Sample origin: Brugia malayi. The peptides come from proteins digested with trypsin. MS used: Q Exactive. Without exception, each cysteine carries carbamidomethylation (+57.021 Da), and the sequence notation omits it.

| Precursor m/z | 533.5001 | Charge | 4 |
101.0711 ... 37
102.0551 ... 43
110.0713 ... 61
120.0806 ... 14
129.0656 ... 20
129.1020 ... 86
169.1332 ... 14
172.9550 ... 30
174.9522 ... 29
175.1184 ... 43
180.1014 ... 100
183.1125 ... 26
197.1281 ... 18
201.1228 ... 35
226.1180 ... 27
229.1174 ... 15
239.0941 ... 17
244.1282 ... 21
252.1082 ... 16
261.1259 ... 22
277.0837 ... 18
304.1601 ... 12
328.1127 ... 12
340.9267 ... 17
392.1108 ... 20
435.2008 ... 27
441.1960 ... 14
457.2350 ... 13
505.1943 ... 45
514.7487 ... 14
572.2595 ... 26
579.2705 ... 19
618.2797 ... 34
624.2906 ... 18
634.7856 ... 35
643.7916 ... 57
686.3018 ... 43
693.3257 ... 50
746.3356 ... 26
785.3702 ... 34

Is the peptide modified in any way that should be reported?
Yes, specifically oxidation on M2.

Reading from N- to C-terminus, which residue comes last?
The residue is arginine (R).

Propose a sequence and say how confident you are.
1) LM[Oxidation]EDLQVEEDKVNHMER: 99%

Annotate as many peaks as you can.
101.07: imm Q
102.06: imm E
110.07: imm H
175.12: y1
197.13: b2-CH4SO
201.12: internal DL-CO
229.12: internal DL
244.13: internal DK
252.11: internal NH
261.13: b2
277.08: internal M[Oxidation]E
304.16: y2
392.11: internal M[Oxidation]ED
435.20: y3
441.20: b4-CH4SO
457.24: y7(2+)
505.19: b4
514.75: y8(2+)
572.26: y4
579.27: y9(2+)
618.28: b5
624.29: y15(3+)
634.79: y10-H2O(2+)
643.79: y10(2+)
686.30: y5
693.33: y11(2+)
746.34: b6
785.37: y6

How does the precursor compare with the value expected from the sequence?
With a calculated m/z of 533.5003, the error comes to -0.4 ppm.

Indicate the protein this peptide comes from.
BMA-MYO-3 (Bma-myo-3, A0A1P6BIP7), residues 1020 to 1036.

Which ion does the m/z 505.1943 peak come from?
The peak at m/z 505.1943 belongs to b4, i.e. the first 4 residues (LMED), charge 1+.

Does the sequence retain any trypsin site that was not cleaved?
The chain stayed uncut after K11, which makes 1.